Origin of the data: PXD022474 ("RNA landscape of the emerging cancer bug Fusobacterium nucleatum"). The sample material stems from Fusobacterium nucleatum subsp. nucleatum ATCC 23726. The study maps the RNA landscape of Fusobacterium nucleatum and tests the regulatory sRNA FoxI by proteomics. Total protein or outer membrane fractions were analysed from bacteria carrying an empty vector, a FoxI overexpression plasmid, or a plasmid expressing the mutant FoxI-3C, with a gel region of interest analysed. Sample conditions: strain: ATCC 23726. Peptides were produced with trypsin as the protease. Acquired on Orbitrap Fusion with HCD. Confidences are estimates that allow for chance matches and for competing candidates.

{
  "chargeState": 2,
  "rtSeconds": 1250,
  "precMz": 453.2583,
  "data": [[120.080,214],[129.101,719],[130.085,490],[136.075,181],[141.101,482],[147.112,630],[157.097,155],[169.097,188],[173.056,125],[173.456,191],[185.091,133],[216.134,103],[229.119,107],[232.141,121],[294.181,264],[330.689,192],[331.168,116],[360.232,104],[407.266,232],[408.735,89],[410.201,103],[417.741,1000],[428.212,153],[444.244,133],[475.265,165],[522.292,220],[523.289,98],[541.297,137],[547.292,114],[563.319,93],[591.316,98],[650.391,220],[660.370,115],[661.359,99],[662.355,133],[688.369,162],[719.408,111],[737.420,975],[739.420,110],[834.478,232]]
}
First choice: APSKDLFK 0.99
Precursor error: +0.3 ppm
Cleavages seen: 7 of 7
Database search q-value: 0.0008
Protein: ABC transporter, ATP-binding protein (oppF4, D5RBU9)
Protein positions: 232-239
Organism: Fusobacterium nucleatum
Ions assigned: 120.080: F immonium | 129.101: y1-H2O | 130.085: y1-NH3 | 141.101: a2 | 147.112: y1 | 157.097: int PS-CO | 169.097: b2 | 185.091: int PS | 216.134: int SK | 229.119: int DL | 294.181: y2 | 407.266: y3 | 408.735: y7-H2O 2+ | 417.741: y7 2+ | 428.212: int PSKD | 444.244: int SKDL | 522.292: y4 | 541.297: int PSKDL | 650.391: y5 | 688.369: int PSKDLF | 719.408: y6-H2O | 737.420: y6 | 834.478: y7